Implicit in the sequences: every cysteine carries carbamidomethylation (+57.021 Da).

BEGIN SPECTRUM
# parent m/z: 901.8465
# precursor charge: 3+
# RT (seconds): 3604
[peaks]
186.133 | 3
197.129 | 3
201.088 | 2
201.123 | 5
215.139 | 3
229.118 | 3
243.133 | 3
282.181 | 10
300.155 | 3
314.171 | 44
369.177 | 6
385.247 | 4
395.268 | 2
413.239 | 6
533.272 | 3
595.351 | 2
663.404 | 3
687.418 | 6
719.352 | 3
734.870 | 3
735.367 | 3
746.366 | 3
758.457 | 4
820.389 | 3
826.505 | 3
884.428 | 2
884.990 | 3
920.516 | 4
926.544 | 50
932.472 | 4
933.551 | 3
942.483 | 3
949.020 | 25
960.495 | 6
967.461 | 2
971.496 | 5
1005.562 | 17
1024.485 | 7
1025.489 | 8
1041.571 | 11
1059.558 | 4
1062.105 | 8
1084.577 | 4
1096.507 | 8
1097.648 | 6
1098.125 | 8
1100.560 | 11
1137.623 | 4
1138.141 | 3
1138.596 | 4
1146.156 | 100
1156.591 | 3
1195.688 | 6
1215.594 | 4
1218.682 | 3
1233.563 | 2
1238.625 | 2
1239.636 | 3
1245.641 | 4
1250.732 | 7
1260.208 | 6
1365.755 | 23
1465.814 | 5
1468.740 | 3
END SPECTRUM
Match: ALEVPALLGAFRPLVDDPAAGAATVLR, 99%
Mods: none | Theoretical neutral mass: 2702.5119 Da | Bond coverage: 14 of 26 | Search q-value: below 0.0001 | Protein match: Mannose-6-phosphate isomerase (manA, Q0RR92) | Residues: 149-175 | Taxon: Frankia alni | Precursor neutral mass: 2702.518 Da
Fragment assignments: 1146.156 -> y23^2; 926.544 -> y10; 314.171 -> b3; 949.020 -> y19^2; 1005.562 -> y20^2; 1041.571 -> y11; 282.181 -> internal PAL; 1062.105 -> y21^2; 1195.688 -> y24^2; 413.239 -> b4; 687.418 -> y7; 1260.208 -> y25^2; 1465.814 -> y15; 201.123 -> internal TV; 758.457 -> y8; 1137.623 -> y23-NH3^2; 385.247 -> a4; 1138.596 -> y12-H2O; 920.516 -> y18^2; 229.118 -> internal EV; 243.133 -> internal LE; 884.990 -> y17^2; 1156.591 -> y12; 1239.636 -> y13-NH3 M+1; 197.129 -> internal VP; 215.139 -> internal LE-CO; 395.268 -> internal PALL; 1238.625 -> y13-NH3

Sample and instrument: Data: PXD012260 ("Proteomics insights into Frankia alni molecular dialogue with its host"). Biological source: Frankia alni ACN14a. The sample: strain: ACN14a. The protease used was trypsin. Acquired on Q Exactive.